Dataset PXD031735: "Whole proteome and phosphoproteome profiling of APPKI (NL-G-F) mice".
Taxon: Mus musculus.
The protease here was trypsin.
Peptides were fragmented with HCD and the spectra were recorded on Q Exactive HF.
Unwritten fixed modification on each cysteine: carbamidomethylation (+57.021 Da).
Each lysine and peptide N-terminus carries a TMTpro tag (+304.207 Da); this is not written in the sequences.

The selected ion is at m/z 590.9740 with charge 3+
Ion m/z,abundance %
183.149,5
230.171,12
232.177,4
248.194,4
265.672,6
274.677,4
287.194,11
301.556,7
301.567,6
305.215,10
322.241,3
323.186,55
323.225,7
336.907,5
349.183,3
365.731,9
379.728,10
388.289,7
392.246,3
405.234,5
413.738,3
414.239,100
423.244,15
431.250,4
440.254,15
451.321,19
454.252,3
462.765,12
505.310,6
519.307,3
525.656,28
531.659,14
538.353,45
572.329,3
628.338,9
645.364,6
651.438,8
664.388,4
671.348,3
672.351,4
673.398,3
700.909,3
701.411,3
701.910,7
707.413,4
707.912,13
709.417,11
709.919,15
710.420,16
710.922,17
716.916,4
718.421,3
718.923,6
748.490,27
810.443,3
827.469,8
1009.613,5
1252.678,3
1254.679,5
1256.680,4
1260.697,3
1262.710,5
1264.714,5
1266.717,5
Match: S[+79.9663]RDLS[+79.9663]PISK, 95%
Mods: phosphorylation on S1 and phosphorylation on S5; Molecular formula: C58[13C]14H127N15[15N]4O27P2; Error: +1.5 ppm; Backbone bonds with an ion: 4 of 8; Taxon: Mus musculus; Neutral mass: 1769.900 Da; Residues the ladder does not order: S1-S5
Identified fragments: b2-H3PO4++ 265.672, cleaved tag 305.215, b3-H3PO4++ 323.186, b4-H3PO4++ 379.728, y1 451.321, y2 538.353, b3-H3PO4 645.364, y3 651.438, y4 748.490